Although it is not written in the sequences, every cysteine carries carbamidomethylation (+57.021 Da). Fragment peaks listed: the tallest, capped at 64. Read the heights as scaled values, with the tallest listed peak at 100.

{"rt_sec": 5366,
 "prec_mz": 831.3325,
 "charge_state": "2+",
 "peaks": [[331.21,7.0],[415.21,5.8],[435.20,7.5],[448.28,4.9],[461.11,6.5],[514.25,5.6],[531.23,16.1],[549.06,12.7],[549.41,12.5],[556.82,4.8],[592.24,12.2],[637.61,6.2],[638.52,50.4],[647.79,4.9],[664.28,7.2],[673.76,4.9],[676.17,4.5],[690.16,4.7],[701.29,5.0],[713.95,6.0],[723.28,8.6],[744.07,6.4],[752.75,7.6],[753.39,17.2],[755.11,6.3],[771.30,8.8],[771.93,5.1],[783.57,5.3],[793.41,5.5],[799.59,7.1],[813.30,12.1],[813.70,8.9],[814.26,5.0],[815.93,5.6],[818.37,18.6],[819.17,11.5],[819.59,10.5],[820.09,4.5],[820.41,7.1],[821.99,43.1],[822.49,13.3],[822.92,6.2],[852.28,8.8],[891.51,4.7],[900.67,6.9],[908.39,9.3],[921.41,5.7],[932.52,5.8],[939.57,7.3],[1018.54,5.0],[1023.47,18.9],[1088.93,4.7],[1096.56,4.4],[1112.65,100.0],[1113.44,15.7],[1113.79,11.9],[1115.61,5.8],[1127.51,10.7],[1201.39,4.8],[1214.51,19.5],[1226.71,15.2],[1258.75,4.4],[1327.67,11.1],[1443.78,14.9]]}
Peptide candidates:
#1 FDGQSFQEMMNGDR, probability 0.90
Formula: C68H100N20O25S2
Calculated monoisotopic mass: 1660.6610 Da
Share of listed intensity explained: 20%
Bonds covered: 6 of 13
Stretches of unproven order: F1-Q4, F6-Q7, N11-R14
Peak assignments: 461.11 is y4, 592.24 is y5 +M, 723.28 is y6 +M, 852.28 is y7 +E, 1127.51 is y9 +FQ, 1214.51 is y10 +S, 448.28 is b4, 939.57 is b8, 1201.39 is b10 +MM, 664.28 is b6-H2O, 793.41 is b7-NH3, 921.41 is b8-H2O, 821.99 is p-H2O++

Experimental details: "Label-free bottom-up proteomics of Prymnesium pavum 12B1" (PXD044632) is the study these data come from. Source organism: Prymnesium parvum. Recorded for this sample: strain: 12B1; material: lyophilized cell pellet; extract: tryptic peptides (urea/SDS lysate). Protease used: trypsin. Instrument: Orbitrap Fusion (fragmentation by CID). The fragment scans are low resolution (about ±0.5 m/z).